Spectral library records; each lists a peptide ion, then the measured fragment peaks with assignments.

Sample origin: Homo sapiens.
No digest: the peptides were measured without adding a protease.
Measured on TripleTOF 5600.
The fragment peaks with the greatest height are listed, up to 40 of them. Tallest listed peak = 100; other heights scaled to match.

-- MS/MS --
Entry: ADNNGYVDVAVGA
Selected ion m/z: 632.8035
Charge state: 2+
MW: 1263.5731
# M/Z|intensity|ion
147.071|73|y2
171.109|21|
213.082|39|
215.102|21|internal VD
228.130|20|
231.096|100|
246.139|68|y3
271.133|20|
286.133|30|
317.184|26|y4
341.145|29|
385.206|54|internal VDVA
441.199|63|
510.229|26|
573.194|20|
573.211|23|
590.221|24|
601.196|20|
618.224|26|b6-NH3
635.239|23|b6
671.296|21|
699.281|22|
734.334|19|b7
832.329|20|b8-NH3
849.347|70|b8
849.364|41|
885.493|21|
931.380|26|b9-NH3
931.396|26|
948.412|56|b9
948.426|24|
1001.433|25|b10-H2O
1001.465|29|
1002.417|35|b10-NH3
1002.434|46|
1019.451|83|b10
1019.485|43|
1118.530|36|b11
1118.563|22|
1257.445|24|
Match confidence: 99%

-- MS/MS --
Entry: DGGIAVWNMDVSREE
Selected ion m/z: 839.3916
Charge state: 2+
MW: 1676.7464
# M/Z|intensity|ion
136.073|19|
230.067|12|
230.071|23|
230.077|37|b3
301.120|17|
315.163|25|a4
343.151|13|
343.158|20|b4
343.166|23|
386.200|17|a5
414.191|16|
414.200|28|b5
485.275|15|
520.232|15|y4
520.241|18|
619.293|21|
619.304|27|y5
619.310|21|
619.316|19|
734.325|26|y6
865.360|19|
865.383|13|y7
979.382|12|
979.397|22|
979.406|24|
979.413|12|y8
979.421|37|
979.450|26|
1165.463|13|
1165.480|55|
1165.497|70|y9
1165.507|100|
1165.528|38|
1264.544|22|
1264.564|33|y10
1264.578|27|
1264.597|13|
1335.583|29|
1335.601|61|y11
1335.639|13|
Match confidence: 99%

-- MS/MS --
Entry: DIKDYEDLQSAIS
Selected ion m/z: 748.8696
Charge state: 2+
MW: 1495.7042
# M/Z|intensity|ion
129.097|27|
136.075|23|imm(Y)
201.119|51|a2
219.132|19|y2
229.120|19|b2
244.116|16|
287.130|15|internal QSA
310.123|26|
340.162|18|
354.187|15|
357.197|25|
448.222|17|
451.222|15|
461.199|16|
472.239|23|b4
480.240|16|
486.233|31|
503.260|16|
536.237|27|internal KDYE
591.273|15|
595.269|49|b10-H2O²⁺
604.272|26|b10²⁺
630.794|30|b11-H2O²⁺
635.301|17|b5
636.304|23|
649.293|22|
651.261|33|
751.384|20|
764.348|70|b6
861.352|21|b7-H2O
879.372|100|b7
892.409|18|
992.462|53|b8
1061.473|15|
1120.520|25|b9
1171.540|45|
1189.540|20|b10-H2O
1260.588|43|b11-H2O
1278.600|54|b11
1495.946|19|
Match confidence: 99%

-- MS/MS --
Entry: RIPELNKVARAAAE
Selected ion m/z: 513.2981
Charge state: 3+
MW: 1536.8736
# M/Z|intensity|ion
110.066|1|
120.077|2|
129.098|7|
136.071|1|
225.164|2|
226.114|4|
242.194|1|a2
270.187|3|b2
460.278|2|
467.282|1|b8-NH3²⁺
468.299|2|a4
496.291|11|b4
507.626|3|precursor-NH3³⁺
509.030|2|
575.300|1|
575.317|1|
581.381|1|a5
588.314|9|y6
609.375|4|b5
609.392|3|
662.345|3|
687.379|6|y7
687.394|9|b13-NH3²⁺
695.398|1|
723.413|2|b6
723.431|5|
815.460|2|
815.482|3|y8
929.533|1|y9
950.581|2|b8
978.584|2|
1016.537|2|
1319.827|2|b12
1361.845|1|
1388.788|3|
1389.862|2|
1390.841|4|b13
1537.102|2|
1537.700|3|
1537.883|100|precursor
Match confidence: 99%

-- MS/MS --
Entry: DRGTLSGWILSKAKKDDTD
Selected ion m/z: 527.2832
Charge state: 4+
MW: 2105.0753
# M/Z|intensity|ion
116.071|11|
129.100|14|
159.090|29|imm(W)
216.113|8|
219.132|27|
244.108|13|
255.107|10|b2-NH3
402.206|9|a4
430.207|29|b4
469.259|11|
515.289|12|a5
543.277|10|
543.292|20|b5
561.305|9|
593.249|8|y5
630.333|9|b6
659.349|10|a7
687.346|34|b7
688.366|8|
723.374|13|
723.385|10|
739.387|9|
780.477|11|
780.489|8|
792.375|10|y7
836.471|20|
845.419|9|
873.414|14|b8
873.429|8|
919.503|8|
1007.491|19|
1007.508|8|y9
1053.646|26|
1120.582|36|y10
1233.671|41|y11
1476.776|11|y13
1563.785|10|
1563.814|13|y14
1579.810|28|
2106.077|100|precursor
Match confidence: 99%